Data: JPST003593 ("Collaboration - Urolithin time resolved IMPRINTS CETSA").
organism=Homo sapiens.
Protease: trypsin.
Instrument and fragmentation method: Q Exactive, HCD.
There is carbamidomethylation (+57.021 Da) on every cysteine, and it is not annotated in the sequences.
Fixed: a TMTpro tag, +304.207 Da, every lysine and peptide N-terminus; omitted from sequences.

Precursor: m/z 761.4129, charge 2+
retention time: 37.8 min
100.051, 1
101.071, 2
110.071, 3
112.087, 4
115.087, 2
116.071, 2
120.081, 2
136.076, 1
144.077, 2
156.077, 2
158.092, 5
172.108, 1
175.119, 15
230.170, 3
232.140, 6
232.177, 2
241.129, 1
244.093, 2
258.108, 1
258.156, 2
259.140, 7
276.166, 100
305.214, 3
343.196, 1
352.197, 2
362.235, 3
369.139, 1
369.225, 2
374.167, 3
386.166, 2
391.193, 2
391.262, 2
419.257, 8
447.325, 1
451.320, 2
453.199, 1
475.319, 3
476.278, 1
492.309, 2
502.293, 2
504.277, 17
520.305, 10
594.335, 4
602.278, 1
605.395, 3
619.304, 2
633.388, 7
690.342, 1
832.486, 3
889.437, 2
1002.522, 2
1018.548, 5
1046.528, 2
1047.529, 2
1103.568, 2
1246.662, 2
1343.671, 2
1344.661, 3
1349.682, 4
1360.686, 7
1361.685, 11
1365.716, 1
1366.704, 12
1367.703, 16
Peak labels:
175.119 → y(1) +R
276.166 → y(2) +T
391.193 → y(3) +D
504.277 → y(4) +I
619.304 → y(5) +D
690.342 → y(6) +A
889.437 → y(8) +QA
1002.522 → y(9) +I
1103.568 → y(10) +T
419.257 → b(1) +N
520.305 → b(2) +T
633.388 → b(3) +I
832.486 → b(5) +QA
1018.548 → b(7) +AD
1246.662 → b(9) +ID
158.092 → y(1)-NH3
258.156 → y(2)-H2O
259.140 → y(2)-NH3
374.167 → y(3)-NH3
602.278 → y(5)-NH3
502.293 → b(2)-H2O
391.262 → a(1)
492.309 → a(2)
605.395 → a(3)
258.108 → internal-AAD
343.196 → internal-TIQ
386.166 → internal-QAAD
101.071 → imm. Q
112.087 → imm. R-NH3
305.214 → cleaved tag
Assignment: NTIQAADIDTR - 0.99
PTMs: only the fixed ones
Monoisotopic mass: 1520.8119 Da
Error: -0.4 ppm
Explained intensity: 66%
Neutral mass: 1520.811 Da
Peptide ends: one end was not made by the enzyme
Residues the ladder does not order: Q4-A5